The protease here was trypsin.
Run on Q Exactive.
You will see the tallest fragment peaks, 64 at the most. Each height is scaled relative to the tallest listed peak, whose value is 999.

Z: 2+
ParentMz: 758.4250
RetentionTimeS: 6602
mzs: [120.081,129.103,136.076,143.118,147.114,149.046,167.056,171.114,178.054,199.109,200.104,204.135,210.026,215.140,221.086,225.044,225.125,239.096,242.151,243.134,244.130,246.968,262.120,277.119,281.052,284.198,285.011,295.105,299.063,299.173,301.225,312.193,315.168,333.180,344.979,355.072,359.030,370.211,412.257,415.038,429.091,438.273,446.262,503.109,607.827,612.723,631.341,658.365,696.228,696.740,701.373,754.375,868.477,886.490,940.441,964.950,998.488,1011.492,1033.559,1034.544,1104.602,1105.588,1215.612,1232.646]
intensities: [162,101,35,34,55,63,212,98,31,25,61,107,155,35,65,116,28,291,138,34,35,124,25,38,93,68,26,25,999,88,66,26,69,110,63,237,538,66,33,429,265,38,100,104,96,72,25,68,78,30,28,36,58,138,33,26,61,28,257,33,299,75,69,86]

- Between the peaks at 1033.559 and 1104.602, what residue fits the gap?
  The residue matching the gap of 71.043 is alanine (A), residue mass 71.037.

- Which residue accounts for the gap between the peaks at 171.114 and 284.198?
  A gap of 113.084 fits leucine or isoleucine (L/I), residue mass 113.084.

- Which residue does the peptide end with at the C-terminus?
  That is lysine (K).

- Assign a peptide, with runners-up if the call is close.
  LGIQAFEPTLIEGK (confidence 0.99)

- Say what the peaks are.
  1104.60 y10+, 1033.56 y9+, 120.08 imm(F), 886.49 y8+, 333.18 y3+, 204.14 y2+, 129.10 y1-H2O+, 446.26 y4+, 171.11 b2+, 607.83 y11-H2O++, 299.17 internal GIQ, 1232.65 y11+, 1215.61 y11-NH3+, 315.17 y3-H2O+, 284.20 b3+, 370.21 internal GIQA, 868.48 y8-H2O+, 147.11 y1+, 143.12 a2+, 412.26 b4+, 312.19 internal PTL

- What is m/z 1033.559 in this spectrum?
  m/z 1033.559 is y9+: the last 9 residues (FEPTLIEGK), charge 1+.

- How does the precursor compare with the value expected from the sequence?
  The mass error is +0.7 ppm, as the calculated m/z is 758.4245.

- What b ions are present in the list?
  b2, b3 and b4.

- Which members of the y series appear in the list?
  y1, y2, y3, y4, y8, y9, y10 and y11.